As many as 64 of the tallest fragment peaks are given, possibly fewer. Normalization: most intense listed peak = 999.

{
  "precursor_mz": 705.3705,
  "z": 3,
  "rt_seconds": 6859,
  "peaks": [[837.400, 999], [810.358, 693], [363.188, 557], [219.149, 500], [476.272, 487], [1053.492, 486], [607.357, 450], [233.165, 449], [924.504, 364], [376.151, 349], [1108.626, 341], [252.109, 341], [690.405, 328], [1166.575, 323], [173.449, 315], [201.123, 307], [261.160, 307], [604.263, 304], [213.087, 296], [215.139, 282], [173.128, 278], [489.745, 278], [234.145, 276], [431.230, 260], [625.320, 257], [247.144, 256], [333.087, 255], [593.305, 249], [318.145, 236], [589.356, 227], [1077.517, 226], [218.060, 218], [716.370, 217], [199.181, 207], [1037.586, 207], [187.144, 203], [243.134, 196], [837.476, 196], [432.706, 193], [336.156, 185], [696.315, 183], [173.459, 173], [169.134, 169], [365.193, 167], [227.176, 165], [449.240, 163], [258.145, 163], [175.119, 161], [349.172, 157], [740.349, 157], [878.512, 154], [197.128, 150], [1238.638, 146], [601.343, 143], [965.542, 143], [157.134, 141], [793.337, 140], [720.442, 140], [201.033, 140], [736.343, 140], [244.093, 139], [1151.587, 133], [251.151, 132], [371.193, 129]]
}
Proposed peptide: GC[Carbamidomethyl]DIIHNPVALSFTIISEK - near certain
PTMs: carbamidomethylation on C2
Elemental formula: C94H152N24O29S
Mass error: +0.9 ppm
Intensity explained: 32%
Protein match: Creatinase (HMPREF0397_1178, D5RD93)
Position in protein: 201-219
Taxon: Fusobacterium nucleatum
Neutral mass: 2113.090 Da
Interpreted peaks:
ion	m/z
b2	218.060
y2-H2O	258.145
int(SFT-H2O)	318.145
b3	333.087
int(SFT)	336.156
y3	363.188
int(IHN)	365.193
int(LSFT)	449.240
y4	476.272
y5	589.356
y6	690.405
b6	696.315
b7-NH3	793.337
b7	810.358
y7	837.476
y8	924.504
y9	1037.586
b10	1077.517
y10	1108.626

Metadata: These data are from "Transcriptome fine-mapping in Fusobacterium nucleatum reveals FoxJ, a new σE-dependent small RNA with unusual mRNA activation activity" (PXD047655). Source species: Fusobacterium nucleatum subsp. nucleatum ATCC 23726. Experimental condition: strain: ATCC 23726; material: cells; genome: NZ_CP028109.1. Enzymatic digestion was performed using trypsin. Instrument: Orbitrap Fusion (fragmentation by HCD).